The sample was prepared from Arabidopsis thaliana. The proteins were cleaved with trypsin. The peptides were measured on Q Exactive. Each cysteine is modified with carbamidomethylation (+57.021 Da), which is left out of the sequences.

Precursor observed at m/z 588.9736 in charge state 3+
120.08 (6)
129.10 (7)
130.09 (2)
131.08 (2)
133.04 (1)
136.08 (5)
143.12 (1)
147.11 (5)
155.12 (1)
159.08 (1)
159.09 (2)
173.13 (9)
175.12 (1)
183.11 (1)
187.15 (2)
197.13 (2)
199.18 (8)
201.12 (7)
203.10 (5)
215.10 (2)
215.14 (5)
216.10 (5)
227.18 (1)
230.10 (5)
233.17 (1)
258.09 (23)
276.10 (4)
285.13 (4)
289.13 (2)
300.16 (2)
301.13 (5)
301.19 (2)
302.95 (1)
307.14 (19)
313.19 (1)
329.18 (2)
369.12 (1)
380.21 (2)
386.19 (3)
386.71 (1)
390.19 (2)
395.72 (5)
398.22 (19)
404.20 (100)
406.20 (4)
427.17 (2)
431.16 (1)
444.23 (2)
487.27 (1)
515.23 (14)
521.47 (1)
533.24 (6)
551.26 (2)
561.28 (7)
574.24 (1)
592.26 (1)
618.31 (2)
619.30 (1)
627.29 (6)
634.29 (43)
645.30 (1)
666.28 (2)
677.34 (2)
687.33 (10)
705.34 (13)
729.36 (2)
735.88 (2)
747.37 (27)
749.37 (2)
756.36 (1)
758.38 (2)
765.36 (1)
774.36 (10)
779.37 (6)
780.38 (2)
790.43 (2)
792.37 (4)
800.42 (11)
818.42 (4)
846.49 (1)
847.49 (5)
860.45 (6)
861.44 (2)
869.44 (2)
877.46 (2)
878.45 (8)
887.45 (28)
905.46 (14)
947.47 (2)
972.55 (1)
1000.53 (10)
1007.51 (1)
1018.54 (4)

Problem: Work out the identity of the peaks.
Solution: 147.11 y1 +K | 307.14 y2 +C | 404.20 y3 +P | 533.24 y4 +E | 634.29 y5 +T | 747.37 y6 +I | 860.45 y7 +L | 398.22 b3 +IFH | 561.28 b4 +Y | 618.31 b5 +G | 705.34 b6 +S | 818.42 b7 +I | 905.46 b8 +S | 1018.54 b9 +L | 129.10 y1-H2O | 130.09 y1-NH3 | 289.13 y2-H2O | 515.23 y4-H2O | 729.36 y6-H2O | 380.21 b3-H2O | 687.33 b6-H2O | 800.42 b7-H2O | 887.45 b8-H2O | 444.23 b8-H2O(2+) | 1000.53 b9-H2O | 233.17 a2 | 677.34 a6 | 790.43 a7 | 877.46 a8 | 173.13 SI-CO internal | 183.11 SI-H2O internal | 187.15 IT-CO internal | 197.13 IT-H2O internal | 199.18 LI-CO internal | 201.12 SI internal | 215.14 IT internal | 227.18 LI internal | 230.10 PC-CO internal | 258.09 PC internal | 285.13 FH internal | 301.13 HY internal | 120.08 immonium F | 133.04 immonium C(cam) | 136.08 immonium Y

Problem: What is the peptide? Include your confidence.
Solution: IFHYGSISLITEPCK
Certainty: confident, 99%
Other possibilities: n/a

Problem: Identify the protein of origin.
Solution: Probable fructokinase-6, chloroplastic (At1g66430, Q9C524), residues 192 to 206; number of other genes with the same peptide: 4.

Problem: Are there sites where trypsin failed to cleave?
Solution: None.

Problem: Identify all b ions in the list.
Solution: b3, b4, b5, b6, b7, b8 and b9.

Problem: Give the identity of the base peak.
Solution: The annotation at m/z 404.20 is y3, which stands for the last 3 residues (PCK), charge 1+.